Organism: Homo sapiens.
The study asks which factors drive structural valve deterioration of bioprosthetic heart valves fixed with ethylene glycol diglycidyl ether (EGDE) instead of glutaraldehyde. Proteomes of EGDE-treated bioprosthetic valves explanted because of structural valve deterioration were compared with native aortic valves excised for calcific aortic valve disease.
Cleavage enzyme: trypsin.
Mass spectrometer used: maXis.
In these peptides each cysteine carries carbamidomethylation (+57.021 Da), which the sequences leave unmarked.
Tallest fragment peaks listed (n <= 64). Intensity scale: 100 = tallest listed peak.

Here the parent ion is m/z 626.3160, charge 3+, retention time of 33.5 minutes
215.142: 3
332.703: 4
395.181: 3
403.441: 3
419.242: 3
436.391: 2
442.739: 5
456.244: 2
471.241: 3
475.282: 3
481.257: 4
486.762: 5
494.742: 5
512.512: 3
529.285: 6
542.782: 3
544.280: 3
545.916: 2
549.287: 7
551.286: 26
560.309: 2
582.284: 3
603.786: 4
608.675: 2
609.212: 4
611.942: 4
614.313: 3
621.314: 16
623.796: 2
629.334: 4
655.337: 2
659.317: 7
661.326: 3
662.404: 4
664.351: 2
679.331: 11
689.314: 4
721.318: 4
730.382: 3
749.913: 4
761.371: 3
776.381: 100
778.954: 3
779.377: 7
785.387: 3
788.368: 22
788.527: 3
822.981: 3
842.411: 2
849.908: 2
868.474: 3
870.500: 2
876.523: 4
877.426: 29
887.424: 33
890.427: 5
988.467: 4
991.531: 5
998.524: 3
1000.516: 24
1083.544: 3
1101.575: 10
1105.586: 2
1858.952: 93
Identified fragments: 419.24 [y3], 679.33 [y5], 776.38 [y6], 877.43 [y7], 659.32 [b5], 788.37 [b6], 887.42 [b7], 1000.52 [b8], 1101.58 [b9], 551.29 [b9^2+], 661.33 [y5-H2O], 486.76 [y8-H2O^2+], 1083.54 [b9-H2O], 655.34 [b11-H2O^2+]
Suggested sequence: MREIEEVLTPEMLMR - 99%
PTMs: none
Molecular formula: C79H137N21O25S3
Theoretical neutral mass: 1875.9257 Da
Error: +0.3 ppm
Bond coverage: 7 of 14
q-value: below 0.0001
From protein: Kallistatin (SERPINA4, P29622)
Residues: 286-300
Order not shown by the fragments: M1-E5, E11-M12, L13-R15